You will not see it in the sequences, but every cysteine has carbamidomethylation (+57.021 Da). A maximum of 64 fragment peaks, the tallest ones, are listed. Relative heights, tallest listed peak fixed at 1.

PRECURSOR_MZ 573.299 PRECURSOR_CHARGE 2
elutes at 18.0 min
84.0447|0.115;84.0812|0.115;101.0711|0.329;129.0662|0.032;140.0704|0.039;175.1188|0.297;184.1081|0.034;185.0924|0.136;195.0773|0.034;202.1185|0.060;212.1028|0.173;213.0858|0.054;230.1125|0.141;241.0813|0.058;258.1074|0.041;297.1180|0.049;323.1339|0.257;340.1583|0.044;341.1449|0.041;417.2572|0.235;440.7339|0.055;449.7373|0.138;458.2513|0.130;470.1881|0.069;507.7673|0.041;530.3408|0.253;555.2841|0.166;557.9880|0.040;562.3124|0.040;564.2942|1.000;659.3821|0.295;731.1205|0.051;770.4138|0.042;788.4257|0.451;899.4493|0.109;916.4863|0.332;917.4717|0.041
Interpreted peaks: 175.1188 y(1); 417.2572 y(2); 530.3408 y(3); 659.3821 y(4); 788.4257 y(5); 916.4863 y(6); 230.1125 b(2); 770.4138 y(5)-H2O; 899.4493 y(6)-NH3; 449.7373 y(6)-H2O^2; 212.1028 b(2)-H2O; 213.0858 b(2)-NH3; 340.1583 b(3)-H2O; 341.1449 b(3)-NH3; 470.1881 b(4)-NH3; 101.0711 a(1); 202.1185 a(2); 564.2942 precursor-H2O^2; 258.1074 internal-QE; 84.0447 E-H2O immonium
Peptide: QTQEEIK[+114.0429]R
ID confidence: 0.99
Modified residues: a diglycine remnant of ubiquitin on K7
Matched intensity: 76%
Bonds covered: 6 of 7
Protein: Oxysterol-binding protein-related protein 8 (Osbpl8, B9EJ86)
Location: 839-846
Protein's organism: Mus musculus
Measured neutral mass: 1144.583 Da
Residues whose order the peaks leave open: Q1-T2

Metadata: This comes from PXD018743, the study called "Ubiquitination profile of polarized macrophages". Species of origin: Mus musculus. Digest: trypsin. Fragmentation by HCD; spectra measured on Q Exactive.